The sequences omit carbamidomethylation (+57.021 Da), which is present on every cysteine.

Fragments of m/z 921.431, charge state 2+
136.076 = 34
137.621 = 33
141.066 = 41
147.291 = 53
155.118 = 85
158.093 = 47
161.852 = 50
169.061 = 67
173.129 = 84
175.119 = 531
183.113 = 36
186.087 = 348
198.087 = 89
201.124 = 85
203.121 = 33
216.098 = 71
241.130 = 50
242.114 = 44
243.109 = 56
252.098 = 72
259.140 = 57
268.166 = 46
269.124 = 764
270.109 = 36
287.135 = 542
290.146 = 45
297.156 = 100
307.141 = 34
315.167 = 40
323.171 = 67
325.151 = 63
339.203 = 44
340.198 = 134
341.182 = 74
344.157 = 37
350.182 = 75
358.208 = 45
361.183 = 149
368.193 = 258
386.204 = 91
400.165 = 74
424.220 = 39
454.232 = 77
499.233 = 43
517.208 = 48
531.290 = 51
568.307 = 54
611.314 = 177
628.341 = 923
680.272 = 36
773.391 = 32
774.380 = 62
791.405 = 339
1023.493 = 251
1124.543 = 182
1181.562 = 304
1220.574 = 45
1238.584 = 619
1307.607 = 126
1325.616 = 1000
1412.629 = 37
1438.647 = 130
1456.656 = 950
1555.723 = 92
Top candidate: ANTVMSGGTTMYPGIADR
Confidence: firm
Modified residues: none; Explained intensity: 88%; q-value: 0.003; Observed mass: 1840.847 Da; Peptide ends: one end was not made by the enzyme; Residues whose order the peaks leave open: A1-N2, T10-M11, G14-I15
Annotated peaks:
ion	m/z
Y immonium	136.076
a2	158.093
b2-17	169.061
int TV-28	173.129
y1	175.119
int TV-18	183.113
b2	186.087
int NT-18	198.087
int TV	201.124
int NT	216.098
a3	259.140
int PGI	268.166
b3-18	269.124
b3-17	270.109
b3	287.135
y2	290.146
int NTV-18	297.156
int NTV	315.167
int PGIA	339.203
y3-17	344.157
a4	358.208
y3	361.183
b4-18	368.193
b4	386.204
int PGIAD	454.232
b5-18	499.233
y5	531.290
y6-17	611.314
y6	628.341
y7-18	773.391
y7-17	774.380
y7	791.405
y9	1023.493
y10	1124.543
y11	1181.562
y12-18	1220.574
y12	1238.584
y13-18	1307.607
y13	1325.616
y14-18	1438.647
y14	1456.656
y15	1555.723

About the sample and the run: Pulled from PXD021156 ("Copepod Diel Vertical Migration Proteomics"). The protease used was trypsin. Measured on Q Exactive (HCD).